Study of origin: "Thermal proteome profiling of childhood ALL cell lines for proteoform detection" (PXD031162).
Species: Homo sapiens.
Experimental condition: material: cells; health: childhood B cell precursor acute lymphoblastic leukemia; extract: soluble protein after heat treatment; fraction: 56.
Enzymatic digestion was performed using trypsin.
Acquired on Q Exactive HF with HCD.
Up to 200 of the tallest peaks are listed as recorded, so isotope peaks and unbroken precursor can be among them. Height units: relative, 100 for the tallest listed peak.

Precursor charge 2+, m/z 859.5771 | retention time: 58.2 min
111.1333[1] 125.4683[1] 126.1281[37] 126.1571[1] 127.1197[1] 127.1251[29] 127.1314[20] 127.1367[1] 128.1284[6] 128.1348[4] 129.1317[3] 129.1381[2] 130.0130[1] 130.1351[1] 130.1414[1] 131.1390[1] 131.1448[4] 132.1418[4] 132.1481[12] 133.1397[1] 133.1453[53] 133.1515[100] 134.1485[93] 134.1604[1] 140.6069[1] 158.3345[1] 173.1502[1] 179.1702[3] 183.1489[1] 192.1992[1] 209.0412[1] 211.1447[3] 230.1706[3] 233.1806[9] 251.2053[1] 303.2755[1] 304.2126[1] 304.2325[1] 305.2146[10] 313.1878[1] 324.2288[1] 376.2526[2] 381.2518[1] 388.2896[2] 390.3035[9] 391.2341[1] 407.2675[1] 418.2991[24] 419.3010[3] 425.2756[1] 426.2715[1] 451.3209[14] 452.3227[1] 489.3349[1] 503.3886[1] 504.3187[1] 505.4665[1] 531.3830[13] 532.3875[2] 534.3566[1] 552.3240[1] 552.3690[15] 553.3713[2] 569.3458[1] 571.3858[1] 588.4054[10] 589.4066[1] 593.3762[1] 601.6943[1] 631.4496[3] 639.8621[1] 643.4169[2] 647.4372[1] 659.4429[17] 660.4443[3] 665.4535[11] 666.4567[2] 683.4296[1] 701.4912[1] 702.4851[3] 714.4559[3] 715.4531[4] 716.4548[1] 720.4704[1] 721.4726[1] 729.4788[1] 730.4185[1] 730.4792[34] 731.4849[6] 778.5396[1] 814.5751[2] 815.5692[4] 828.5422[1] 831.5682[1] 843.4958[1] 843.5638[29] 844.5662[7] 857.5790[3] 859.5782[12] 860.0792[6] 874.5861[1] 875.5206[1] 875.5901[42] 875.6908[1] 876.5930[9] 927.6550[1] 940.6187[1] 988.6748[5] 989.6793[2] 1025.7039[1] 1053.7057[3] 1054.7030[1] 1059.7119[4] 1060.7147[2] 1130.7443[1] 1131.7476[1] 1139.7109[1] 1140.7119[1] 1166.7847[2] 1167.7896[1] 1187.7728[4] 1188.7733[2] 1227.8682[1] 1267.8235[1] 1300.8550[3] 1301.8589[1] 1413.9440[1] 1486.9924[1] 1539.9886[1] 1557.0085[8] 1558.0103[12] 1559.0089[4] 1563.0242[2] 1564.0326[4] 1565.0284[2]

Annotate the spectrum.
451.3209 is y1, 552.3690 is y2, 665.4535 is y3, 778.5396 is y4, 875.5901 is y5, 988.6748 is y6, 1059.7119 is y7, 1130.7443 is y8, 1187.7728 is y9, 1300.8550 is y10, 418.2991 is b1, 531.3830 is b2, 588.4054 is b3, 659.4429 is b4, 730.4792 is b5, 843.5638 is b6, 940.6187 is b7, 1053.7057 is b8, 1166.7847 is b9, 1267.8235 is b10, 534.3566 is y2-H2O, 647.4372 is y3-H2O, 857.5790 is y5-H2O, 390.3035 is a1, 503.3886 is a2, 631.4496 is a4, 702.4851 is a5, 815.5692 is a6, 1025.7039 is a8, 859.5782 is parent²⁺, 183.1489 is LP-CO internal, 211.1447 is LP internal, 313.1878 is LGAA internal, 324.2288 is LPL internal, 425.2756 is PLLT internal, 305.2146 is whole tag, 126.1281 is reporter, 127.1197 is reporter, 127.1251 is reporter, 127.1314 is reporter, 127.1367 is reporter, 128.1284 is reporter, 128.1348 is reporter, 129.1317 is reporter, 129.1381 is reporter, 130.1351 is reporter, 130.1414 is reporter, 131.1390 is reporter, 131.1448 is reporter, 132.1418 is reporter, 132.1481 is reporter, 133.1397 is reporter, 133.1453 is reporter, 133.1515 is reporter, 134.1485 is reporter, 134.1604 is reporter, 419.3010 is b1 13C, 452.3227 is y1 13C, 532.3875 is b2 13C, 553.3713 is y2 13C, 589.4066 is b3 13C, 660.4443 is b4 13C, 666.4567 is y3 13C, 731.4849 is b5 13C, 844.5662 is b6 13C, 860.0792 is parent²⁺ 13C, 876.5930 is y5 13C, 989.6793 is y6 13C, 1054.7030 is b8 13C, 1060.7147 is y7 13C, 1131.7476 is y8 13C, 1167.7896 is b9 13C, 1188.7733 is y9 13C, 1301.8589 is y10 13C

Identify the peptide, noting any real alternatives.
{"[TMTpro]-LLGAALPLLTK[TMTpro]": 0.99}

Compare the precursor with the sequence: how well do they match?
Calculated m/z: 859.5754; error: +2.0 ppm.

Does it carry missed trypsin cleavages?
None present.

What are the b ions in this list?
b1, b2, b3, b4, b5, b6, b7, b8, b9 and b10.